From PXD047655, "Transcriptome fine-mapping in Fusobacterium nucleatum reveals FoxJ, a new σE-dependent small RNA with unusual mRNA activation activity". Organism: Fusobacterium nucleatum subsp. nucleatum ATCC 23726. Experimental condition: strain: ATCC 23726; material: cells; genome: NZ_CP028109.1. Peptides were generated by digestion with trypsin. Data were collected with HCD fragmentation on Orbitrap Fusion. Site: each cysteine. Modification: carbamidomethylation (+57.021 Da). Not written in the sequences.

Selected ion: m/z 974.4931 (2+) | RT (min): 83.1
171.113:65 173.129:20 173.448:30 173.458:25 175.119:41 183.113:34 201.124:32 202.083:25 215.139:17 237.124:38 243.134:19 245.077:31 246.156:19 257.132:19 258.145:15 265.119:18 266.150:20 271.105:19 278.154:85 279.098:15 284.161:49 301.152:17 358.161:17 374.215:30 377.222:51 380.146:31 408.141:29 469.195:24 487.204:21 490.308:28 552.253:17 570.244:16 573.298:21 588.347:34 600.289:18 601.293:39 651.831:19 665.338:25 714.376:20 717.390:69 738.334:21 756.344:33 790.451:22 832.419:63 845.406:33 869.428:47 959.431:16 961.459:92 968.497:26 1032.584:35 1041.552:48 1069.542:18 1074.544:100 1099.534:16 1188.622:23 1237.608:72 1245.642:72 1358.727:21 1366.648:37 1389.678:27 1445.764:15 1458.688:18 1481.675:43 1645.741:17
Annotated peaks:
278.154: y2 +MK
377.222: y3 +V
490.308: y4 +I
790.451: y7 +NSV
1041.552: y10 +GGH
1188.622: y11 +F
1245.642: y12 +G
1358.727: y13 +L
1445.764: y14 +S
171.113: b2 +VA
1458.688: b15
714.376: y14-H2O²⁺
258.145: int(SLG)
301.152: int(NSV)
Sequences that fit:
- VAMSNSLGFGGHNSVIVMK (confident)
Theoretical neutral mass: 1946.9706 Da
Error: +0.5 ppm
Share of listed intensity explained: 24%
Bond coverage: 10 of 18
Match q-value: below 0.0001
Residues whose order the peaks leave open: V1-A2, M3-N5, G10-H12, N13-V15, M18-K19
Probable co-eluting peptide: VTTYDEYLEDETIQAR (2+), giving y1 175.119, b2 201.124, y2 246.156, y3 374.215, y5 588.347, y6 717.390, y7 832.419, y8 961.459, y9 1074.544, y10 1237.608, y11 1366.648, y12 1481.675